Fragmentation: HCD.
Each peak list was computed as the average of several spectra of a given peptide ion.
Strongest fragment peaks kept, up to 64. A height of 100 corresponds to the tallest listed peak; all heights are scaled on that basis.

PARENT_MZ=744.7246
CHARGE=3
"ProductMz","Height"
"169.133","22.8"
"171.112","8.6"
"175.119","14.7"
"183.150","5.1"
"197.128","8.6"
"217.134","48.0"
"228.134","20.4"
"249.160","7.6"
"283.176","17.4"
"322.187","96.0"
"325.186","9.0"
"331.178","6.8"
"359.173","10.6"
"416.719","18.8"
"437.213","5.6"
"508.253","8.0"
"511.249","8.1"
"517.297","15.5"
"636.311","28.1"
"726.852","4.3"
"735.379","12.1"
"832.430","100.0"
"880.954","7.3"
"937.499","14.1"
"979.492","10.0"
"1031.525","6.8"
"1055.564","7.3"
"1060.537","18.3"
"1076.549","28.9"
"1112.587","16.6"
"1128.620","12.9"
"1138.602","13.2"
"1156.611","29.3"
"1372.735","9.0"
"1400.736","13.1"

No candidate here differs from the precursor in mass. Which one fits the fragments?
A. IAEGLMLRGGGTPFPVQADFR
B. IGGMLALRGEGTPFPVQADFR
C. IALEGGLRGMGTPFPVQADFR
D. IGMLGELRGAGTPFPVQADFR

IGGMLALRGEGTPFPVQADFR (B). Matched b and y ions by option: 13 for A, 19 for B, 13 for C and 16 for D.

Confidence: very high, 99%
Assigned peaks:
m/z 169.133: internal-PV-28
m/z 171.112: b2
m/z 175.119: y1
m/z 197.128: internal-PV
m/z 228.134: b3
m/z 322.187: y2
m/z 325.186: internal-PVQ
m/z 331.178: a4
m/z 359.173: b4
m/z 416.719: y7^2
m/z 437.213: y3
m/z 508.253: y4
m/z 511.249: internal-PVQAD
m/z 636.311: y5
m/z 735.379: y6
m/z 832.430: y7
m/z 880.954: y16^2
m/z 937.499: y17^2
m/z 979.492: y8
m/z 1031.525: y19^2
m/z 1055.564: b11
m/z 1076.549: y9
m/z 1128.620: a12
m/z 1138.602: b12-18
m/z 1156.611: b12
m/z 1372.735: a14
m/z 1400.736: b14